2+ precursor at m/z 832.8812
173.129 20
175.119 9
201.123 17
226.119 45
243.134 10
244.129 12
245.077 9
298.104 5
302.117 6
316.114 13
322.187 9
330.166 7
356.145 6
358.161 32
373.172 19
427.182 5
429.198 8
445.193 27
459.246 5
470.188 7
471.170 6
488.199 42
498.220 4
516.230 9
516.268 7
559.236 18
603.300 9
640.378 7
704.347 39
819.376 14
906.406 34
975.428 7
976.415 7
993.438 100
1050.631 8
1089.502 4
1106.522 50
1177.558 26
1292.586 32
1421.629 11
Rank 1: (carb)-SLEDALSSDTSGHFR
Assignment confidence: 99%
Could also be: nothing close
Chemical formula: C68H105N21O28 | Intensity explained: 92% | Protein match: Annexin A6 (ANXA6, P08133) | Protein positions: 484-498 | Species: Homo sapiens | Neutral mass: 1663.748 Da
Ion assignments:
int LS-CO	173.129
y1	175.119
int LS	201.123
b2-H2O	226.119
int LE	243.134
b2	244.129
int ED	245.077
int EDA-H2O	298.104
int EDA	316.114
y2	322.187
int LED	358.161
b3	373.172
int LEDA	429.198
y8-NH3 2+	445.193
y3	459.246
b4-H2O	470.188
b4	488.199
y4	516.268
b5	559.236
y5	603.300
y6	704.347
y7	819.376
y8	906.406
y9-H2O	975.428
y9-NH3	976.415
y9	993.438
y10-NH3	1089.502
y10	1106.522
y11	1177.558
y12	1292.586
y13	1421.629

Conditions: The biological source of the sample is Homo sapiens. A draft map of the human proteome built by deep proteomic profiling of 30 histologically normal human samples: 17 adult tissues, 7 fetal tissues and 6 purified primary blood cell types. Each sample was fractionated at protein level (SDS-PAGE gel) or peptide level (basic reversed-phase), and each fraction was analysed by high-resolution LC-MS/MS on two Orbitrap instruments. Recorded for this sample: clinical group: histologically normal; time: adult; material: testis; extract: basic reversed-phase peptide fractionation; method: basic reversed-phase fractionation, LTQ Orbitrap Elite; fraction: 06. Peptides were produced with trypsin as the protease. Fragmentation by HCD.